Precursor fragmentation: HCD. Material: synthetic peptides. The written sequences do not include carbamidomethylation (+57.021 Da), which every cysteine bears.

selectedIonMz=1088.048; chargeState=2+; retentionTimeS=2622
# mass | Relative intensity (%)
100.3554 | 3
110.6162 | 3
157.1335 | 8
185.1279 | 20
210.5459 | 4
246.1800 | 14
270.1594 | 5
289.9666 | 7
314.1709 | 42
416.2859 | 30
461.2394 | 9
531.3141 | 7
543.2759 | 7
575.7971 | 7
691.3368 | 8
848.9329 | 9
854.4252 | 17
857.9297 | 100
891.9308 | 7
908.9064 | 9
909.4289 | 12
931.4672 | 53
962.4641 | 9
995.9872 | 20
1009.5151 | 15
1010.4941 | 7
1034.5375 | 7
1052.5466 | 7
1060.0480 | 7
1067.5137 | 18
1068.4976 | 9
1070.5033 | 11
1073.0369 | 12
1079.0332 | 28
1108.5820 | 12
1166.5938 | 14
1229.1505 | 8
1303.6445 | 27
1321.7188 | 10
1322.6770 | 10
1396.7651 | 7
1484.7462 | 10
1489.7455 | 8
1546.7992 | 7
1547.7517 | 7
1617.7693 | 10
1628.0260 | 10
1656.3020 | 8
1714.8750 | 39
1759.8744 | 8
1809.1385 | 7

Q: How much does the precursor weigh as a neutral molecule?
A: The expression (m/z − 1.00728) × 2 evaluates to 2174.081 Da.

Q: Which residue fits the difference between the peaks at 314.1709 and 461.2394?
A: That is a gap of 147.0685, so it matches phenylalanine (F) (residue mass 147.0684).

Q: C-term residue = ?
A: Lysine [K].

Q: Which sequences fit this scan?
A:
1. ALEFPAGSVHVNVYCDGIVK (0.99)

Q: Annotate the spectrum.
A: a2 at 157.1335 | b2 at 185.1279 | y2 at 246.1800 | b3 at 314.1709 | y4 at 416.2859 | b4 at 461.2394 | y5 at 531.3141 | y6 at 691.3368 | y16-H2O²⁺ at 848.9329 | b9-H2O at 854.4252 | y16²⁺ at 857.9297 | b17²⁺ at 908.9064 | y17²⁺ at 931.4672 | y18²⁺ at 995.9872 | b10 at 1009.5151 | y19²⁺ at 1052.5466 | y9 at 1067.5137 | parent-H2O²⁺ at 1079.0332 | b11 at 1108.5820 | y10 at 1166.5938 | y11 at 1303.6445 | b14 at 1484.7462 | y13 at 1489.7455 | y16 at 1714.8750